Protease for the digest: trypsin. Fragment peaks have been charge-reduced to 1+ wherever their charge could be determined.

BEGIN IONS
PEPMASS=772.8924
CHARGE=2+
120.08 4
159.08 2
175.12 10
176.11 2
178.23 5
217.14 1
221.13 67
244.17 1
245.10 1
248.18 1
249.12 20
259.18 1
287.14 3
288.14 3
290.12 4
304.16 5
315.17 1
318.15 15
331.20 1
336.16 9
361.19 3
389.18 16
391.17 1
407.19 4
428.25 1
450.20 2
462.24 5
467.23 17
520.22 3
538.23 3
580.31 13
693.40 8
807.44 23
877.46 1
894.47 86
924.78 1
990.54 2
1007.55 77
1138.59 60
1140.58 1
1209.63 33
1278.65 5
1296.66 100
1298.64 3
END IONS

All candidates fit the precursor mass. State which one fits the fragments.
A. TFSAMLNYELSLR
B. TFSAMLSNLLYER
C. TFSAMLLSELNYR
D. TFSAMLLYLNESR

TFSAMLSNLLYER (B). How many b and y ions match? 10 for A, 15 for B, 10 for C and 10 for D.

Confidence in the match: 0.99
Labelled peaks: 120.08 immonium F, 159.08 SA internal, 175.12 y(1), 221.13 a(2), 249.12 b(2), 287.14 y(2)-NH3, 290.12 SAM internal, 304.16 y(2), 315.17 LSN internal, 318.15 b(3)-H2O, 336.16 b(3), 389.18 b(4)-H2O, 407.19 b(4), 428.25 LSNL internal, 450.20 y(3)-NH3, 467.23 y(3), 520.22 b(5)-H2O, 538.23 b(5), 580.31 y(4), 693.40 y(5), 807.44 y(6), 894.47 y(7), 1007.55 y(8), 1138.59 y(9), 1209.63 y(10), 1278.65 y(11)-H2O, 1296.66 y(11)